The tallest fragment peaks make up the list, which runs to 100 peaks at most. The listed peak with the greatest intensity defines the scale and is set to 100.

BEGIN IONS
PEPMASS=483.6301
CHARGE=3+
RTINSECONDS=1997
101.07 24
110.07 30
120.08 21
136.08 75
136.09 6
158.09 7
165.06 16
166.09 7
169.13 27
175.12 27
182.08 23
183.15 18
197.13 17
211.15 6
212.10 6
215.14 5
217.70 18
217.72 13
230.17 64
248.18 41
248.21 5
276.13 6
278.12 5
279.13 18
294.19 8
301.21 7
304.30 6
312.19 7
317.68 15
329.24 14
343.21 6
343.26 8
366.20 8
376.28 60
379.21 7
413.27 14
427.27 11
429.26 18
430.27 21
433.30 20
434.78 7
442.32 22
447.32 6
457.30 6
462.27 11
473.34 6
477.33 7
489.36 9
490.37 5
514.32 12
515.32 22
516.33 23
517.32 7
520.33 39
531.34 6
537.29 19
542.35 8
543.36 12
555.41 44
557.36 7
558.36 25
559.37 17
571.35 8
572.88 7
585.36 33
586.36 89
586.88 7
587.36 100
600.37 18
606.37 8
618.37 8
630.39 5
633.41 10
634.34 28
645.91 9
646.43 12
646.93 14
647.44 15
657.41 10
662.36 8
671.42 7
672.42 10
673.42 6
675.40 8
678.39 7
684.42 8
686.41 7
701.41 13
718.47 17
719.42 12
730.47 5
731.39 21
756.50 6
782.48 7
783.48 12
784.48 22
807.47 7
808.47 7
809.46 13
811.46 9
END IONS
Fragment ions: 376.28 y1, 433.30 y2, 520.33 y3, 633.41 y4, 730.47 y5, 531.34 b3, 618.37 b4, 719.42 b5, 600.37 b4-H2O, 701.41 b5-H2O, 230.17 whole tag
Proposed peptide: (+229.16)-SITSTPLSGK(+229.16), probable, 90%
Modifications: a TMT 6/10/11-plex tag on the N-terminus and a TMT 6/10/11-plex tag on K10 | Elemental formula: C58[13C]8H115N13[15N]2O20 | Backbone bonds with an ion: 7 of 9 | Source protein: Ankycorbin (Rai14, Q5U312) | Protein positions: 293-302 | Species: Rattus norvegicus | Order taken from the database: S1-T3

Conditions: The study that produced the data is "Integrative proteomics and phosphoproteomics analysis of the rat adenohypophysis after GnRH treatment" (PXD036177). Sample: Rattus norvegicus. Proteins were proteolysed with trypsin. Spectra were recorded on Q Exactive HF using HCD fragmentation.